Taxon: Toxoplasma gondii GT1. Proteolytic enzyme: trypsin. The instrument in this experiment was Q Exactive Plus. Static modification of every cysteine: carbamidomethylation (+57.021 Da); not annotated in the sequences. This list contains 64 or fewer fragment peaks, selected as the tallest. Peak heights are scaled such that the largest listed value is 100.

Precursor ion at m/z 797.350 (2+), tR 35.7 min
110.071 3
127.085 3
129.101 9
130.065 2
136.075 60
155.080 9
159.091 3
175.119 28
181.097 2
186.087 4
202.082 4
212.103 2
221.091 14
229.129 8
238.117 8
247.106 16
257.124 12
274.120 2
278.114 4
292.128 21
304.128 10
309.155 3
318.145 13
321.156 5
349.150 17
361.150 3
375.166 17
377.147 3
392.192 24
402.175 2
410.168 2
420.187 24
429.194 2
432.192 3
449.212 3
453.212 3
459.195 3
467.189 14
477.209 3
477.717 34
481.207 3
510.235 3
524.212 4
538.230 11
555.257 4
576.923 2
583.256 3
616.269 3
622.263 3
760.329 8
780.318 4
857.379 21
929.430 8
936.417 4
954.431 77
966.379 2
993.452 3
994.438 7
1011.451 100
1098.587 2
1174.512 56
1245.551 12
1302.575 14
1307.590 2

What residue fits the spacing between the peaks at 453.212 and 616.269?
Difference 163.057, in line with tyrosine (Y) (residue mass 163.063).

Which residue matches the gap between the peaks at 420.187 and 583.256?
The difference is 163.069, which corresponds to tyrosine (Y), residue mass 163.063.

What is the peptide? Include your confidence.
1. GAYGAYGPPGSYYDR - 99%

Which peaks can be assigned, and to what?
127.09 (int GP-CO); 136.08 (imm(Y)); 155.08 (int GP); 175.12 (y1); 221.09 (int YG); 274.12 (b3-H2O); 292.13 (b3); 309.16 (int GPPG); 318.15 (int YGP); 321.16 (a4); 349.15 (b4); 392.19 (a5); 402.18 (b5-H2O); 420.19 (b5); 429.19 (y7^2); 453.21 (y3); 477.72 (y8^2); 555.26 (a6); 583.26 (b6); 616.27 (y4); 622.26 (b7-H2O); 760.33 (y6); 857.38 (y7); 936.42 (y8-H2O); 954.43 (y8); 993.45 (y9-H2O); 1011.45 (y9); 1174.51 (y10); 1245.55 (y11); 1302.58 (y12)

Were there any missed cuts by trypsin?
None present.

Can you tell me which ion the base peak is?
The peak at m/z 1011.451 belongs to y9, i.e. the last 9 residues (GPPGSYYDR), charge 1+.

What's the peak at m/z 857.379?
The peak at m/z 857.379 is the ion y7, which here means the last 7 residues (PGSYYDR), charge 1+.